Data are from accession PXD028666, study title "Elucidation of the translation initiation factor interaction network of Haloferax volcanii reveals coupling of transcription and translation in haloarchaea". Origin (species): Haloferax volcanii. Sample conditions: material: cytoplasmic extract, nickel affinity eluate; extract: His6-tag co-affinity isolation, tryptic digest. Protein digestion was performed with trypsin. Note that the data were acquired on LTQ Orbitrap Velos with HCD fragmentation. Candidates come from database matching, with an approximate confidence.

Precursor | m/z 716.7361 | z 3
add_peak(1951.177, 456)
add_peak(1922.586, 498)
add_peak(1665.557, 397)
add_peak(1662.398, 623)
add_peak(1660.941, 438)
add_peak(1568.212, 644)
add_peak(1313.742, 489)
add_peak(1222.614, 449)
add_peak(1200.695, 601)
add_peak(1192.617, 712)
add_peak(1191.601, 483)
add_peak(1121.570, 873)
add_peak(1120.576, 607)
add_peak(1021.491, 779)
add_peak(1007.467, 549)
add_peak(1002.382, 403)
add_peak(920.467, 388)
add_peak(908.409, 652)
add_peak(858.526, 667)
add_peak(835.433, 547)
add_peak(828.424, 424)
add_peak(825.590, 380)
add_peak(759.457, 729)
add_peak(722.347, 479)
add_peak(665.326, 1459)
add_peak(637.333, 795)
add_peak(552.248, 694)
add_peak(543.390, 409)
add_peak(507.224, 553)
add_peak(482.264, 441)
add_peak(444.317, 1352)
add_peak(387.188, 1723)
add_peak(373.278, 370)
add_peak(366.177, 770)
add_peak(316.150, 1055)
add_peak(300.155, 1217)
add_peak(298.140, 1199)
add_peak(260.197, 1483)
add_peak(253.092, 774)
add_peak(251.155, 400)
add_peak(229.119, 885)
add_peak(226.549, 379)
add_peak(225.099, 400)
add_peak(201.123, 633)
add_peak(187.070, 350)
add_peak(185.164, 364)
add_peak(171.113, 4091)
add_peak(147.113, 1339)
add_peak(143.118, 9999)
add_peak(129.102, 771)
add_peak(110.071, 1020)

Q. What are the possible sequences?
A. AVLDALDHIGADVVDTVAIIK
P(correct): 99%

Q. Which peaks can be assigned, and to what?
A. 143.12 = a2, 171.11 = b2, 387.19 = internal-DTVA, 260.20 = y2, 444.32 = y4, 147.11 = y1, 300.16 = internal-LDA, 298.14 = internal-VDT-H2O, 316.15 = internal-VDT, 110.07 = imm H, 229.12 = internal-LD, 253.09 = internal-DH, 129.10 = y1-H2O, 366.18 = internal-LDH, 759.46 = y7, 858.53 = y8, 201.12 = internal-TV, 1200.70 = y12, 835.43 = b8, 1313.74 = y13, 1191.60 = b12, 1660.94 = y16-H2O, 543.39 = y5, 225.10 = internal-DH-CO, 373.28 = y3, 187.07 = internal-DA

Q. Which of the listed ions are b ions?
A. b2, b8 and b12.

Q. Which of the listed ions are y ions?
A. y1, y2, y3, y4, y5, y7, y8, y12 and y13.

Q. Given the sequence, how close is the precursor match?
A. Error +1.2 ppm vs. calculated m/z 716.7352.